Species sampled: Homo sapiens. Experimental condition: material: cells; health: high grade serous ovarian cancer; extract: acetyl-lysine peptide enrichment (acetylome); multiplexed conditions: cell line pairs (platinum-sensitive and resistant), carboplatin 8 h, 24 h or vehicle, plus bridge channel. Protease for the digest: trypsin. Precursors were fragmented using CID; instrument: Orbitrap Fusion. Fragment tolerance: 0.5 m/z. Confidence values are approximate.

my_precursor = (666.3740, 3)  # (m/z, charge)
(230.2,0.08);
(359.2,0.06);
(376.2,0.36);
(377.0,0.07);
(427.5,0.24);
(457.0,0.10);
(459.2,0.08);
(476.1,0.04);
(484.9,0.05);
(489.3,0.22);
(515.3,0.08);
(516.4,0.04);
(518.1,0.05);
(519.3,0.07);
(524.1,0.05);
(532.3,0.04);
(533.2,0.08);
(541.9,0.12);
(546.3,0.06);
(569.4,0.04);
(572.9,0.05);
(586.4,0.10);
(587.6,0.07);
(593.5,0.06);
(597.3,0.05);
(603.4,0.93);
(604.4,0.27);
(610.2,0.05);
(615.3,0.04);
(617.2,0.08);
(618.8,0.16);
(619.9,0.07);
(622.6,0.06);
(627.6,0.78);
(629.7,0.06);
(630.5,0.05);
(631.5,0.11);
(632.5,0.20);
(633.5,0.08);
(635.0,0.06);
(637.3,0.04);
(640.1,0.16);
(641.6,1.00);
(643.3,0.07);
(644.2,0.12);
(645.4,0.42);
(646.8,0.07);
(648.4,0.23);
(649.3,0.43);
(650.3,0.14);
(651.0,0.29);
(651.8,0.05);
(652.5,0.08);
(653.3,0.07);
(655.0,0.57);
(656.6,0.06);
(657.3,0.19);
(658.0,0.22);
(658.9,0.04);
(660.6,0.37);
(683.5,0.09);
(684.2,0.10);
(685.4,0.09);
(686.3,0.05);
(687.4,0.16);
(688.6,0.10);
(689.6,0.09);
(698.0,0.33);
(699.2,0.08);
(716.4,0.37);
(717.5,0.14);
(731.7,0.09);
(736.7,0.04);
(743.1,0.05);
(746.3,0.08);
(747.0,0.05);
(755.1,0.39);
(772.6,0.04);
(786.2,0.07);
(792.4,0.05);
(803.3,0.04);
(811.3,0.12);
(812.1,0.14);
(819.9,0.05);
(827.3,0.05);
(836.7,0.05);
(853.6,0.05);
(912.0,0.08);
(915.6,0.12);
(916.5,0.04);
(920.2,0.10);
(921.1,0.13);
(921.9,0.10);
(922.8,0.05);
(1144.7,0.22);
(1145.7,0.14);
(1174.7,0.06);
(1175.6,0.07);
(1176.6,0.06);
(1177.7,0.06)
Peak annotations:
376.2 → y1 +K[TMT6plex]
489.3 → y2 +L
603.4 → y3 +N
716.4 → y4 +I
853.6 → y5 +H
484.9 → y6 2+ +D
541.9 → y7 2+ +N
819.9 → y12 2+
915.6 → b6
1144.7 → b8 +ND
572.9 → b8 2+
641.6 → b9 2+ +H
698.0 → b10 2+ +I
755.1 → b11 2+ +N
586.4 → y3-NH3
515.3 → b3 or b7 2+
657.3 → y9 2+ or a4
660.6 → parent-H2O 3+
604.4 → y3 isotope
717.5 → y4 isotope
916.5 → b6 isotope
1145.7 → b8 isotope
Hits:
1) [TMT6plex]-EGVK[Acetyl]TENDHINLK[TMT6plex] - 99%
Intensity explained: 40%
Source protein: Small ubiquitin-related modifier 3 (SUMO3, P55854)
Location: 8-20
Protein's organism: Homo sapiens
Stretches of unproven order: G2-E6